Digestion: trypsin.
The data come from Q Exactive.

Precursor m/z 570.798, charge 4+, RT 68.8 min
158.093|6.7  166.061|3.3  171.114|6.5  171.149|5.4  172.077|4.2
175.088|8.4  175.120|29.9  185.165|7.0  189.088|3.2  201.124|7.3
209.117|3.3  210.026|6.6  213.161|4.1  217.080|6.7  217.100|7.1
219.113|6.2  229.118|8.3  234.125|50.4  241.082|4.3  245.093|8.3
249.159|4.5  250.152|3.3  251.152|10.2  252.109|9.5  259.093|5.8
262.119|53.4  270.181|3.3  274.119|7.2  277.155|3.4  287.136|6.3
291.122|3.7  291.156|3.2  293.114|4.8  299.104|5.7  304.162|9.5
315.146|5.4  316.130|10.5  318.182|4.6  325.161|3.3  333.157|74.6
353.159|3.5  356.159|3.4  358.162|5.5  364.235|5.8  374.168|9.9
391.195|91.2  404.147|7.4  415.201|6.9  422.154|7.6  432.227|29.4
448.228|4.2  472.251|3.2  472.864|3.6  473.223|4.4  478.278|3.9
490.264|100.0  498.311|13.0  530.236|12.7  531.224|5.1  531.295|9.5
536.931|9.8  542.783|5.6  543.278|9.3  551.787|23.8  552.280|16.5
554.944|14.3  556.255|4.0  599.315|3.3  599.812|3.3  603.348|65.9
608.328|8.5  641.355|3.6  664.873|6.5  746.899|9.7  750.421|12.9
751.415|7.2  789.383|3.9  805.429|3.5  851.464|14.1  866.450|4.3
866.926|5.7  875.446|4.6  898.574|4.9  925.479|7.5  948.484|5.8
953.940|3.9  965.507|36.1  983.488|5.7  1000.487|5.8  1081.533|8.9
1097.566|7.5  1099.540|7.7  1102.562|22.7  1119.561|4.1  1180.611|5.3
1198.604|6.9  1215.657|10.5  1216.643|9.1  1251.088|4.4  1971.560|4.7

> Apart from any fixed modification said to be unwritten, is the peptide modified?
No, none to report.

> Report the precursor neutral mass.
From (m/z − 1.00728) × 4 we get 2279.163 Da.

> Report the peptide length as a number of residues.
Residue count: 19.

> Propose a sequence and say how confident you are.
NFAVVEEYLLHNTFLVSER, near certain

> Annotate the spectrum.
- 158.093: y1-NH3+
- 171.114: internal AV
- 175.120: y1+
- 185.165: internal LV-CO
- 189.088: internal SE-CO
- 201.124: internal VE-CO
- 213.161: internal LV
- 217.080: internal SE
- 219.113: internal FA
- 229.118: internal VE
- 234.125: a2+
- 241.082: internal EE-H2O
- 245.093: b2-NH3+
- 249.159: internal YL-CO
- 251.152: internal LH
- 252.109: internal HN
- 259.093: internal EE
- 262.119: b2+
- 270.181: internal AVV
- 277.155: internal YL
- 287.136: y2-NH3+
- 293.114: internal EY
- 304.162: y2+
- 315.146: b3-H2O+
- 316.130: b3-NH3+
- 318.182: internal FAV
- 333.157: b3+
- 353.159: internal HNT
- 358.162: internal VEE
- 364.235: internal LLH
- 374.168: y3-NH3+
- 391.195: y3+
- 404.147: internal EEY-H2O
- 415.201: b4-NH3+
- 422.154: internal EEY
- 432.227: b4+
- 472.251: y4-H2O+
- 478.278: internal LLHN
- 490.264: y4+
- 531.295: b5+
- 542.783: y9-H2O++
- 543.278: y9-NH3++
- 551.787: y9++
- 599.812: y10-NH3++
- 603.348: y5+
- 608.328: y10++
- 664.873: y11++
- 750.421: y6+
- 789.383: b7+
- 851.464: y7+
- 866.926: y14-NH3++
- 875.446: y14++
- 948.484: y8-NH3+
- 965.507: y8+
- 1102.562: y9+
- 1215.657: y10+

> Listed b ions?
b2, b3, b4, b5 and b7.

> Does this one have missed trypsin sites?
Count: 0.

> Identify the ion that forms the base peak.
Identity of m/z 490.264: y4+ - the last 4 residues (VSER), charge 1+.

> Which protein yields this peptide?
Uncharacterized protein (FUG_LOCUS421355, A0A2H3HCL8, Gibberella zeae), residues 136 to 154.